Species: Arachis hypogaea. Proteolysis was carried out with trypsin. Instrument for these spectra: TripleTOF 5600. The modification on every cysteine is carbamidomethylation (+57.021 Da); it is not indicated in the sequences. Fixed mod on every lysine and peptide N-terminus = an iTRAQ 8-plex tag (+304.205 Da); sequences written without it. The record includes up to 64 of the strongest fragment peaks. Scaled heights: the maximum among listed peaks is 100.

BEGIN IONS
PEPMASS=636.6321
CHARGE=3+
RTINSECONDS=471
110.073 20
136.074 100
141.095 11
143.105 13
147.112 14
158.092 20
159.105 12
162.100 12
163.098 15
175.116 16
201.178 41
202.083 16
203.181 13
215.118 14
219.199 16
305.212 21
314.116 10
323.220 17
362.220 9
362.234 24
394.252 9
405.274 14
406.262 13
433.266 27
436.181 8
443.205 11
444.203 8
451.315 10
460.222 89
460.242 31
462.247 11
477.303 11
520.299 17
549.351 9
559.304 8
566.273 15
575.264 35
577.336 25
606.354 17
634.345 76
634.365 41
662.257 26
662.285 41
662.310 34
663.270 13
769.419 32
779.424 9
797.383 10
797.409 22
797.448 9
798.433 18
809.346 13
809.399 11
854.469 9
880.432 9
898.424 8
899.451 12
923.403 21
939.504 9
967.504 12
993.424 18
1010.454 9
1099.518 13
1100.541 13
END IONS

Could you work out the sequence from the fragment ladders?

From precursor m/z 636.6321 and charge 3+, the neutral mass comes to 1906.874 Da.

y ions: C-terminus first, starting mass water plus a proton (19.018):
y1 175.116: +156.098 = R
y? 460.222: +285.106 = an unresolved gap
y? 575.264: +115.042 = D
y? 662.285: +87.021 = S
y? 809.346: +147.061 = F
y? 923.403: +114.057 = N
Remaining mass between the last y ion and MH+: 984.48 = an unresolved gap

b series read N-terminus first; origin at a proton (1.007):
b1 362.234: +361.227 = G with the terminal +304.21
b2 433.266: +71.032 = A
b3 520.299: +87.033 = S
b4 577.336: +57.037 = G
b5 634.345: +57.009 = G
b6 797.409: +163.064 = Y
b? 1099.518: +302.109 = an unresolved gap

Across the two ladders, b 797.409 to the complement of y 923.403: 188.08 = a gap (could be G + M, or S + T, in either order)

That gives GASGGY[188.08]NFSD[285.106]R; these steps do not settle the rest.

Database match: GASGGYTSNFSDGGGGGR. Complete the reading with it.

TS weighs 188.080, for the gap of 188.08.
GGGGG weighs 285.107, for the gap of 285.106.
Peptide mass: 1906.871 Da (calculated).

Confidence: 99%
Peak labels:
175.116 y1+
460.222 y6+
575.264 y7+
662.285 y8+
809.346 y9+
923.403 y10+
362.234 b1+
433.266 b2+
520.299 b3+
577.336 b4+
634.345 b5+
797.409 b6+
1099.518 b9+
158.092 y1-NH3+
215.118 y2-NH3+
443.205 y6-NH3+
559.304 b4-H2O+
880.432 b7-H2O+
405.274 a2+
606.354 a5+
202.083 int. SN
436.181 int. SNFS
136.074 imm Y
305.212 tag ion